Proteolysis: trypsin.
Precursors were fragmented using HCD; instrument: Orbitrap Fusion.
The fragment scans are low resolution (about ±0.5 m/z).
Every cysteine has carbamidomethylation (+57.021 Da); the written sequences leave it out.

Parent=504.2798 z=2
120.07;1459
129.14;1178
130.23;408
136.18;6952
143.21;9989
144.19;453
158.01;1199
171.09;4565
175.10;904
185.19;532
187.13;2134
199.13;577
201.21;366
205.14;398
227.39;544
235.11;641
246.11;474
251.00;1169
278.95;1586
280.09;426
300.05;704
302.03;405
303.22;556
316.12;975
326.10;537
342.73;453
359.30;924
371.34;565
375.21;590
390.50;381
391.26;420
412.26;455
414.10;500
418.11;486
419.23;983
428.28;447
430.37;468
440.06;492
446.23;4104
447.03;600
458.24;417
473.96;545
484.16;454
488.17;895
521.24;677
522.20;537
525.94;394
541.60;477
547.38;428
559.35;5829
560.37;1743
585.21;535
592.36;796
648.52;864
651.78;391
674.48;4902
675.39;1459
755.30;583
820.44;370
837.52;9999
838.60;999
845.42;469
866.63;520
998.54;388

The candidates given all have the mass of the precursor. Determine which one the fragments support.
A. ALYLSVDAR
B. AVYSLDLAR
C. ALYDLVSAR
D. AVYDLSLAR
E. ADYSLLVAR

Best fit: D

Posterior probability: 99%
Peak assignments: 175.10 is y(1), 246.11 is y(2), 359.30 is y(3), 446.23 is y(4), 559.35 is y(5), 674.48 is y(6), 837.52 is y(7), 419.23 is y(7)(2+), 171.09 is b(2), 158.01 is y(1)-NH3, 428.28 is y(4)-H2O, 820.44 is y(7)-NH3, 316.12 is b(3)-H2O, 143.21 is a(2), 136.18 is immonium Y, 560.37 is y(5) iso1, 675.39 is y(6) iso1, 838.60 is y(7) iso1